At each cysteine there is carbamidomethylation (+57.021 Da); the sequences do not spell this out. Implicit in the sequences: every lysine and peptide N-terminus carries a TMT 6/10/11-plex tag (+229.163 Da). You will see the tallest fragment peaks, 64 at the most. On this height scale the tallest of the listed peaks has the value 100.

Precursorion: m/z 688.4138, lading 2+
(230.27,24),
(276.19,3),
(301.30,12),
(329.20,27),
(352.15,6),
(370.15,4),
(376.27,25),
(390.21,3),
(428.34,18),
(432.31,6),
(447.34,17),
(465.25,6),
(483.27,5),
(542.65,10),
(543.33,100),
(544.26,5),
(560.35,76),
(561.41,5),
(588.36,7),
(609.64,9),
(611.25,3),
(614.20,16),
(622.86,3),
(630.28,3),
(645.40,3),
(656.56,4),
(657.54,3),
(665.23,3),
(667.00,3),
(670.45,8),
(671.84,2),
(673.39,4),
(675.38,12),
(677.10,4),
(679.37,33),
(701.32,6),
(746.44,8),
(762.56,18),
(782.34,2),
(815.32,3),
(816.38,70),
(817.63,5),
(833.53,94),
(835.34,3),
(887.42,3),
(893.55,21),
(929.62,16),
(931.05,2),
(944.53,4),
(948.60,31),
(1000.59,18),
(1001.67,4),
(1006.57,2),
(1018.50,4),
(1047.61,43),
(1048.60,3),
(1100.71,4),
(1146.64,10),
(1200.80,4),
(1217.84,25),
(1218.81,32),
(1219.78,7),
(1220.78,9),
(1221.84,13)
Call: VVDASDLAK, probability 99%
Mods: only the fixed ones
Calculated mass: 1374.8124 Da
Intensity explained: 70%
Bonds covered: 8 of 8
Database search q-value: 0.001
From protein: Tubulin binding cofactor C (PAPYR_293, A0ABQ8UVC7)
Position in protein: 397-405
Residues the ladder does not order: none
Annotated peaks: b3 = 543.33 | y6 = 833.53 | y3 = 560.35 | b6 = 816.38 | y8 = 1047.61 | parent-H2O^2+ = 679.37 | y7 = 948.60 | b1 = 329.20 | y1 = 376.27 | y5 = 762.56 | b2 = 428.34 | b8 = 1000.59 | y2 = 447.34 | b7 = 929.62 | b4 = 614.20 | a1 = 301.30 | y4 = 675.38 | b5 = 701.32 | b3 M+1 = 544.26 | y3 M+1 = 561.41 | a5 = 673.39 | b8 M+1 = 1001.67 | y8 M+1 = 1048.60

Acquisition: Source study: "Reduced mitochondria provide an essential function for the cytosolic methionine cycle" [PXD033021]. The sample was sourced from Paratrimastix pyriformis. The sample: material: cells; tmt channels: differential centrifugation subcellular fractions (LOPIT). Cleaved with trypsin. Data were collected with CID fragmentation on Orbitrap Fusion. Fragment masses are of low resolution, good to about 0.5 m/z.